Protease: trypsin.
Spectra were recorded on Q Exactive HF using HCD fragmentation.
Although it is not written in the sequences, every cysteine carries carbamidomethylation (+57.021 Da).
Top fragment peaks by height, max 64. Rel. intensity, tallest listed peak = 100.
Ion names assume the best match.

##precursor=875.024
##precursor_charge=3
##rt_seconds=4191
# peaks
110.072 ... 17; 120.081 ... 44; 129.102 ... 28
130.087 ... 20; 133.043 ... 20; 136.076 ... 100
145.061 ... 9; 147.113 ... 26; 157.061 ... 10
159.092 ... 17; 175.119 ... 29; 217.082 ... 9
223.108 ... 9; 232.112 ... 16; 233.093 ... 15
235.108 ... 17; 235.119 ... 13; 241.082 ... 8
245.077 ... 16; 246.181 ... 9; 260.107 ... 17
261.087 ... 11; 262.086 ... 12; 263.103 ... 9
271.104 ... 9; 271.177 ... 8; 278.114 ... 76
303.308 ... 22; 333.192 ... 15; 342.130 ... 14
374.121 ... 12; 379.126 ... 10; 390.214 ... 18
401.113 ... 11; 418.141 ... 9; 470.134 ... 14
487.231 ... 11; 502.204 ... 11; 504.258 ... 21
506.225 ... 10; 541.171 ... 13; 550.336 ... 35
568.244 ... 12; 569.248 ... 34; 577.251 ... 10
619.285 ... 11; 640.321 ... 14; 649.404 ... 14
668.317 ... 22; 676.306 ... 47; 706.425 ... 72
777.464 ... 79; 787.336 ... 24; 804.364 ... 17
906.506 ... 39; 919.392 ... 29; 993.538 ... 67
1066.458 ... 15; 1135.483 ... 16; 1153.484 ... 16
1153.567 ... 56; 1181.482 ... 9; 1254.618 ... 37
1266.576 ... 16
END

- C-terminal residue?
  K, lysine.

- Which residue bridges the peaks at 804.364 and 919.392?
  The gap amounts to 115.028; the matching residue is aspartate (D) at residue mass 115.027.

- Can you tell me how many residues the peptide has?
  The peptide has 24 residues.

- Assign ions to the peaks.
  y1 at 147.113 | y2 at 333.192 | y3 at 390.214 | y4 at 504.258 | y5 at 619.285 | y6 at 676.306 | y7 at 804.364 | y8 at 919.392 | y9 at 1066.458 | y10 at 1181.482 | b2 at 278.114 | b4 at 506.225 | y1-H2O at 129.102 | y1-NH3 at 130.087 | y4-NH3 at 487.231 | y7-NH3 at 787.336 | b2-H2O at 260.107 | b2-NH3 at 261.087 | int. DEE at 374.121 | imm(F) at 120.081 | imm(Y) at 136.076 | imm(W) at 159.092

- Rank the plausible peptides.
  1) YNLDEETSSGGSSDDFDQGDNGWK: good, 90%

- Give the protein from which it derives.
  Transmembrane 9 superfamily member 1 (Tm9sf1, Q9DBU0), residues 268 to 291.

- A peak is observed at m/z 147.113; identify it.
  m/z 147.113 is identified as y1, representing the last residue (K), charge 1+.

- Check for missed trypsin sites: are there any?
  None.

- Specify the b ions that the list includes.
  b2 and b4.